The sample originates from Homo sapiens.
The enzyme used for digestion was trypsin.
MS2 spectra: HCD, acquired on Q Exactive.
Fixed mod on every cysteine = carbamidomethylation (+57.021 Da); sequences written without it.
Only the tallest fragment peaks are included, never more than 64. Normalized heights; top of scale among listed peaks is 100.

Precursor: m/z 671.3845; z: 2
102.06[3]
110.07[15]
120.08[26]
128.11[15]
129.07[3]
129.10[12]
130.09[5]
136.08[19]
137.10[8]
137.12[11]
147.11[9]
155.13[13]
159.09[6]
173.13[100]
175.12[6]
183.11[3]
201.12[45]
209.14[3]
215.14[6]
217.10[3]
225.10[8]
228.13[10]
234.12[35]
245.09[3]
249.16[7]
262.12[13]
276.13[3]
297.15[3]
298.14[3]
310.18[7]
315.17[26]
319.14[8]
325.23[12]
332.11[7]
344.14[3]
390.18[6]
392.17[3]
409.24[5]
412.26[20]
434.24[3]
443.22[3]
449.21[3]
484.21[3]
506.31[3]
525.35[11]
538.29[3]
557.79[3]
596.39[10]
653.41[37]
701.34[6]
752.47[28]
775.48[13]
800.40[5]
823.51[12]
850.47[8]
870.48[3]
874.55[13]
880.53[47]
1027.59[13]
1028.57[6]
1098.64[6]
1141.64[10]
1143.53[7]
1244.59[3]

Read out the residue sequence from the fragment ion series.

Neutral mass 1340.754 Da (precursor m/z 671.3845, 2+).

y ions, from the C-terminus, starting at water plus a proton (19.018):
y1 155.13: +136.11 = K(+8.01)
y3 325.23: +170.10 = tentatively A + V, or G + L/I, order unknown
y4 412.26: +87.03 = S
y5 525.35: +113.09 = L/I
y6 596.39: +71.04 = A
y7 653.41: +57.02 = G
y8 752.47: +99.06 = V
y9 823.51: +71.04 = A
y10 880.53: +57.02 = G
y11 1027.59: +147.06 = F
y12 1141.64: +114.05 = N
Delta mass, final y ion to intact peptide (MH+): 200.12 = tentatively L/I + S, or T + V, order unknown

The b ladder begins at 1.007 (a proton) and is read from the N-terminus:
b2 201.12: +200.11 = tentatively L/I + S, or T + V, order unknown
b3 315.17: +114.05 = N

Together the steps give [200.11]NFGAVGALS[170.10]K[Label:13C(6)15N(2)], with each open stretch written as its mass. Read L as L or I.

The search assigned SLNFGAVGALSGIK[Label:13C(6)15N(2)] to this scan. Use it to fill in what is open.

The gap of 200.11 is SL, calculated 200.116.
The gap of 170.10 is GI, calculated 170.106.
Its calculated mass is 1340.754 Da, and the precursor gives 1340.754.

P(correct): 0.99
What each peak is: 120.08 immonium F; 129.07 int. GA; 137.12 y1-H2O; 155.13 y1; 173.13 a2; 183.11 b2-H2O; 201.12 b2; 228.13 int. LN; 234.12 int. NF-CO; 262.12 int. NF; 276.13 int. FGA; 297.15 b3-H2O; 298.14 b3-NH3; 315.17 b3; 319.14 int. NFG; 325.23 y3; 390.18 int. NFGA; 412.26 y4; 525.35 y5; 596.39 y6; 653.41 y7; 752.47 y8; 823.51 y9; 880.53 y10; 1027.59 y11; 1141.64 y12